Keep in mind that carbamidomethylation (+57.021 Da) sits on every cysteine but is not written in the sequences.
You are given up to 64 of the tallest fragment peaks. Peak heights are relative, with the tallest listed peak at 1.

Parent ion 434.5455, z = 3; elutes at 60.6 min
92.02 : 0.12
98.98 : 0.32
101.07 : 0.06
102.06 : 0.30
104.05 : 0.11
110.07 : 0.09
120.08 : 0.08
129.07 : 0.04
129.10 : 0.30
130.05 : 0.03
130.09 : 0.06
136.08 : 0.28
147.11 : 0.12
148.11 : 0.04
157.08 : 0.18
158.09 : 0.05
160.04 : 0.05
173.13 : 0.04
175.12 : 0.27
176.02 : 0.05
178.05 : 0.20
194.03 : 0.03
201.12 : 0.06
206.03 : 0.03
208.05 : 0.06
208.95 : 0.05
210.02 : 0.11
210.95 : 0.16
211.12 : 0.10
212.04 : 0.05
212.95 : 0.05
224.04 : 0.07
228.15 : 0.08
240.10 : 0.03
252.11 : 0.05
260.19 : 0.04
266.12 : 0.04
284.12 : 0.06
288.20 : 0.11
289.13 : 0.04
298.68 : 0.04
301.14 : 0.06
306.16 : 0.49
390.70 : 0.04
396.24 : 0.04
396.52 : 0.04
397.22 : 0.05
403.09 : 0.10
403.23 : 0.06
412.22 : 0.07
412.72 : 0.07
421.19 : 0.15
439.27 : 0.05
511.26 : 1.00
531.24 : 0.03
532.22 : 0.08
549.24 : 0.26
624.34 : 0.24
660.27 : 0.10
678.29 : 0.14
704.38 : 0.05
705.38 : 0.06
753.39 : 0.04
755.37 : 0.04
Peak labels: 175.12: y1, 306.16: y2, 421.19: y3, 549.24: y4, 678.29: y5, 228.15: b2, 396.24: b4, 511.26: b5, 624.34: b6, 753.39: b7, 158.09: y1-NH3, 289.13: y2-NH3, 532.22: y4-NH3, 266.12: y4-H2O++, 660.27: y5-H2O, 211.12: b2-NH3, 284.12: int(PAD), 101.07: immonium Q, 102.06: immonium E, 104.05: immonium M
First choice: ARPADIEQDMR
Estimated confidence: secure, 99%
PTMs: none
Molecular formula: C52H88N18O19S
Monoisotopic mass: 1300.6194 Da
Mass error: -3.6 ppm
Matched intensity: 50%
Cleavages seen: 8 of 10
Taxon: Drosophila melanogaster
Measured neutral mass: 1300.615 Da

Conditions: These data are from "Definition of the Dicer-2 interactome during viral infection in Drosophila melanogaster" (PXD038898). Source species: Drosophila melanogaster. Sample conditions: material: whole adult flies; extract: anti-GFP immunoprecipitate. Proteolytic enzyme: trypsin. Measurements were performed with Q Exactive as the instrument.